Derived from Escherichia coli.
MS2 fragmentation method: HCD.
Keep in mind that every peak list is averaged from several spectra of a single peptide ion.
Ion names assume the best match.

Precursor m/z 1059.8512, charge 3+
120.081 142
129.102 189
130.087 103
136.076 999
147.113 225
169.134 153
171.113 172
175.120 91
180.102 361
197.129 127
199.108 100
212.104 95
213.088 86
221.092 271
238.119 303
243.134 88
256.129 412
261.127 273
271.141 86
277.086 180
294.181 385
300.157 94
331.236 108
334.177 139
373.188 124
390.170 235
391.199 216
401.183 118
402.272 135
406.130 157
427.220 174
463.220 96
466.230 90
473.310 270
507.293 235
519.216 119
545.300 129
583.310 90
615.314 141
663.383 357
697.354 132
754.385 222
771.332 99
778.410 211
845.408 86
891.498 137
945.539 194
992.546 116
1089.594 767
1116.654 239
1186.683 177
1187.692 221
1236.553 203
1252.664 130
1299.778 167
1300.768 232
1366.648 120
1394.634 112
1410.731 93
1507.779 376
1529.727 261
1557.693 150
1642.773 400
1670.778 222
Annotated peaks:
120.081 → imm. F
129.102 → y1-H2O
130.087 → y1-NH3
136.076 → imm. Y
147.113 → y1
171.113 → int. GL
197.129 → y3++
199.108 → int. PT
212.104 → int. NP
221.092 → b2
238.119 → int. PGT-H2O
243.134 → int. LE
256.129 → int. PGT
261.127 → int. YP
271.141 → int. GVN
294.181 → y2
300.157 → int. GLE
334.177 → b3
427.220 → int. PTLD
463.220 → b4
507.293 → y4
545.300 → y10++
583.310 → int. PTLDGV
663.383 → y6
697.354 → y13-NH3++
778.410 → y7
891.498 → y8
992.546 → y9
1089.594 → y10
1236.553 → b12
1252.664 → y11
1394.634 → b14
1410.731 → y13
1507.779 → y14
1557.693 → b15
1642.773 → a16
1670.778 → b16
Assignment: YGLETANPVGPDGTYLPGTYPTLDGVNVFK with a sodium ion in place of a proton (+21.982 Da); the site is not settled (confidence 99%)
Species: Escherichia coli